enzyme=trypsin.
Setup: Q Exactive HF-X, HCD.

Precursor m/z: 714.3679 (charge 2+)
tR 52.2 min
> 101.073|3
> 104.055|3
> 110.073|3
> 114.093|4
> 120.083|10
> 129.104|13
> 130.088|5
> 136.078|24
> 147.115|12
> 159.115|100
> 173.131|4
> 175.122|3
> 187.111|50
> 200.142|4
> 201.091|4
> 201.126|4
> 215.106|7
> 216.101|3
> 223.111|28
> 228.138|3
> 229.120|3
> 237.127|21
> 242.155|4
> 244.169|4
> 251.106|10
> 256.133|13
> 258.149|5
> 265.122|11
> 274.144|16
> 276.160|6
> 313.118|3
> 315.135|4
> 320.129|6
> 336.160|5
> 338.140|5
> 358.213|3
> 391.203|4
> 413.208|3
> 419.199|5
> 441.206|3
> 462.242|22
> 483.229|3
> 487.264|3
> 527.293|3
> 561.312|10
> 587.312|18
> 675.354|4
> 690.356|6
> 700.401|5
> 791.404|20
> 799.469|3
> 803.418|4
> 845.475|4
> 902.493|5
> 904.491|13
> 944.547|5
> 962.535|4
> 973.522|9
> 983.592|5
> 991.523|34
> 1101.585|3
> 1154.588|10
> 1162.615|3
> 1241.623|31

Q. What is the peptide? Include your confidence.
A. SVSYSLTEVWEK [0.99]

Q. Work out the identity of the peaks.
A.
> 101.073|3 ?
> 104.055|3 ?
> 110.073|3 ?
> 114.093|4 ?
> 120.083|10 ?
> 129.104|13 y1-H2O
> 130.088|5 y1-NH3
> 136.078|24 Y immonium
> 147.115|12 y1
> 159.115|100 a2
> 173.131|4 int SL-CO
> 175.122|3 ?
> 187.111|50 b2
> 200.142|4 ?
> 201.091|4 ?
> 201.126|4 int SL
> 215.106|7 ?
> 216.101|3 ?
> 223.111|28 int SY-CO
> 228.138|3 ?
> 229.120|3 int EV
> 237.127|21 ?
> 242.155|4 ?
> 244.169|4 ?
> 251.106|10 int SY
> 256.133|13 b3-H2O
> 258.149|5 y2-H2O
> 265.122|11 ?
> 274.144|16 b3
> 276.160|6 y2
> 313.118|3 ?
> 315.135|4 ?
> 320.129|6 int SYS-H2O
> 336.160|5 ?
> 338.140|5 int SYS
> 358.213|3 ?
> 391.203|4 ?
> 413.208|3 ?
> 419.199|5 b4-H2O
> 441.206|3 ?
> 462.242|22 y3
> 483.229|3 ?
> 487.264|3 y8-H2O++
> 527.293|3 ?
> 561.312|10 y4
> 587.312|18 ?
> 675.354|4 ?
> 690.356|6 y5
> 700.401|5 ?
> 791.404|20 y6
> 799.469|3 ?
> 803.418|4 ?
> 845.475|4 ?
> 902.493|5 ?
> 904.491|13 y7
> 944.547|5 ?
> 962.535|4 ?
> 973.522|9 y8-H2O
> 983.592|5 ?
> 991.523|34 y8
> 1101.585|3 ?
> 1154.588|10 y9
> 1162.615|3 ?
> 1241.623|31 y10